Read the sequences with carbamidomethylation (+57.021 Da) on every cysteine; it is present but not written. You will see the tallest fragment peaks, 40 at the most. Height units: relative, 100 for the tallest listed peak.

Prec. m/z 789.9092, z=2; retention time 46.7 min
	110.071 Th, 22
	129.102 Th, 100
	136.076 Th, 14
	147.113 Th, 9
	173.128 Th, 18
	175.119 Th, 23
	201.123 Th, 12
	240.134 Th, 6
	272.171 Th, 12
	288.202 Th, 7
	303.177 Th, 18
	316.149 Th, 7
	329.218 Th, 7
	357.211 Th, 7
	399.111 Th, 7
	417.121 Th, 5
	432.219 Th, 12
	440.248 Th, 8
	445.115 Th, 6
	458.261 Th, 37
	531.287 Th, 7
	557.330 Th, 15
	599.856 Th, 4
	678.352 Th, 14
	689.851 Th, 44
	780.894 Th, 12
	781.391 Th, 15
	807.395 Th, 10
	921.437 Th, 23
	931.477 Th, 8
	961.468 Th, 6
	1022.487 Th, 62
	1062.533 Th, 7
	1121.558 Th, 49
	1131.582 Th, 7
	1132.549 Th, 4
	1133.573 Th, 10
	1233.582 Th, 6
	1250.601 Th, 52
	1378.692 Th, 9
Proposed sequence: SLKEVTNEFVEQR (prob. 99%)
Molecular formula: C68H111N19O24; Mass error: -0.7 ppm; Backbone bonds with an ion: 11 of 12; Stretches of unproven order: S1-L2
Ion assignments:
175.12	y1
303.18	y2
432.22	y3
531.29	y4
678.35	y5
807.40	y6
921.44	y7
1022.49	y8
1121.56	y9
1250.60	y10
1378.69	y11
689.85	y11^2
201.12	b2
329.22	b3
458.26	b4
557.33	b5
1233.58	y10-NH3
440.25	b4-H2O
173.13	a2
781.39	parent-NH3^2
357.21	int(KEV)

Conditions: The sample originates from Nasonia vitripennis. The proteins underwent trypsin digestion. Acquisition was done on Q Exactive HF.